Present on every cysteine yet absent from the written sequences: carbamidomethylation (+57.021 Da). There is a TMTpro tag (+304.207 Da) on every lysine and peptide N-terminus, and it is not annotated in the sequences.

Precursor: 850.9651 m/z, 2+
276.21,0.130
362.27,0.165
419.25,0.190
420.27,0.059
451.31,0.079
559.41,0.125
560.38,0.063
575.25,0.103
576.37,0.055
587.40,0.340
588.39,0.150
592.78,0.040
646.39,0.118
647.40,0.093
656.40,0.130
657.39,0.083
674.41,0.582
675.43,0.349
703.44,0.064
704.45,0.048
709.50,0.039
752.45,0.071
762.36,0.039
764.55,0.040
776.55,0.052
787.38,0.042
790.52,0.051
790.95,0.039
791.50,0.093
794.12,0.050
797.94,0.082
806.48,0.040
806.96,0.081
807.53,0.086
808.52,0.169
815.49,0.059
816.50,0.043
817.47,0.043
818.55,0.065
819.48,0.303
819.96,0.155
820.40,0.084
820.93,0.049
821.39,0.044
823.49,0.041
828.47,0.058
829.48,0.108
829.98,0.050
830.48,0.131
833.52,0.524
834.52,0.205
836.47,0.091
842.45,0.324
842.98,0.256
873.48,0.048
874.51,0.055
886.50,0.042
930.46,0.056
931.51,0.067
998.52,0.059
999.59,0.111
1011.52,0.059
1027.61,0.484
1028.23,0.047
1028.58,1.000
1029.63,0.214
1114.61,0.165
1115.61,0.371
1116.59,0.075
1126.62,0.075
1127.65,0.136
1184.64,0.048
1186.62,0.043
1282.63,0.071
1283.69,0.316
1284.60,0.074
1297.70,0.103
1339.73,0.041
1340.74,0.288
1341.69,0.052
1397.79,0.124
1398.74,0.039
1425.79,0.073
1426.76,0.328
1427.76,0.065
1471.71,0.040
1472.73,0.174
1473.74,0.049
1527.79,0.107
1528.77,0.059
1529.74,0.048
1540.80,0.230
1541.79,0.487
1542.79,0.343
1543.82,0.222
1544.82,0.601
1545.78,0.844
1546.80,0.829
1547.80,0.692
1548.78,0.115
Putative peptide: GGPASPGGLQGLETR (90%)
Error: -1.3 ppm | Explained intensity: 23% | Cleavages seen: 9 of 14 | From protein: Holliday junction recognition protein (HJURP, Q8NCD3) | Location: 469-483 | Precursor neutral mass: 1699.916 Da | Order not fixed by the main ion series: P3-A4, G8-L9, G11-E13, T14-R15
Explained peaks: y(2) = 276.21 | b(1) = 362.27 | b(2) = 419.25 | b(2) M+1 = 420.27 | a(4) = 559.41 | y(5) = 575.25 | b(4) = 587.40 | b(4) M+1 = 588.39 | a(5) = 646.39 | b(5)-18 = 656.40 | b(5) = 674.41 | y(6) = 703.44 | b(7) = 828.47 | precursor-18^2 = 842.45 | y(8) = 873.48 | y(9) = 930.46 | b(9) = 998.52 | y(10) = 1027.61 | y(11) = 1114.61 | b(10) = 1126.62 | y(13) = 1282.63 | y(14) = 1339.73 | a(13) = 1397.79 | b(13) = 1425.79

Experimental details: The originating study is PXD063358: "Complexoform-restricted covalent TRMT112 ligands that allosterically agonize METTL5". The sample was sourced from Homo sapiens. Experimental condition: strain: Ramos; material: cells; extract: streptavidin enrichment of probe-labelled proteins (protein-directed ABPP); method: TMT multiplex, MS3, Orbitrap; multiplexed conditions: DMSO or competitors FWG-1A, FWG-1B, FWG-2A, FWG-2B (50 µM, 3 h) followed by alkyne probes FWG-3A, FWG-3B, FWG-4A, FWG-4B (10 µM, 1 h); fraction: 06. The sample was digested using trypsin. Peptide fragmentation: CID. MS2 resolution: low (0.5 m/z tolerance).